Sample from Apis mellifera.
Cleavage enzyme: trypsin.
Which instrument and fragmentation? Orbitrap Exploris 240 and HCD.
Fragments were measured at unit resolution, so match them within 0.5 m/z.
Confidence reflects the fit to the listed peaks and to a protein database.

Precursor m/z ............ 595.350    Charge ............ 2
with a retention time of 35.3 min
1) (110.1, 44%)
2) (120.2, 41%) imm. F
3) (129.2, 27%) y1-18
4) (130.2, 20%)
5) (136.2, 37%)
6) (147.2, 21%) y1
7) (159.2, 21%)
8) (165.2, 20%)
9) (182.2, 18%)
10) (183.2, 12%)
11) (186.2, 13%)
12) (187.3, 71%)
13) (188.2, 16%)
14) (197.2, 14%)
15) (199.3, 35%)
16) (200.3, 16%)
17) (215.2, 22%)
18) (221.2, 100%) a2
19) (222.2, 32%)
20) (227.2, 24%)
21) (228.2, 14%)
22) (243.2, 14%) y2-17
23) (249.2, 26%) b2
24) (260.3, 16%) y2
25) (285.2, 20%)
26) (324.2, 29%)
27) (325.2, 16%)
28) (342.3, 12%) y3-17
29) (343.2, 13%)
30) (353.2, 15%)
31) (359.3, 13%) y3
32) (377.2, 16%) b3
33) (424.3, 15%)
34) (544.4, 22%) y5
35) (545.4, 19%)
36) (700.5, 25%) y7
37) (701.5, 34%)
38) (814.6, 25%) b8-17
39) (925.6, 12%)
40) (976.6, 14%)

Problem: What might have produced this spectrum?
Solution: TFQLGVGQVIK - high

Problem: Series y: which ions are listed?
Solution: y1, y2, y3, y5 and y7.

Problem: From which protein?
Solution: peptidylprolyl isomerase (LOC413785, A0A7M7L612), residues 86 to 96.

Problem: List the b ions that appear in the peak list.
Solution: b2 and b3.

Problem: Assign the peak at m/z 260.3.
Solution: The identity of the m/z 260.3 peak is y2: the last 2 residues (IK), charge 1+.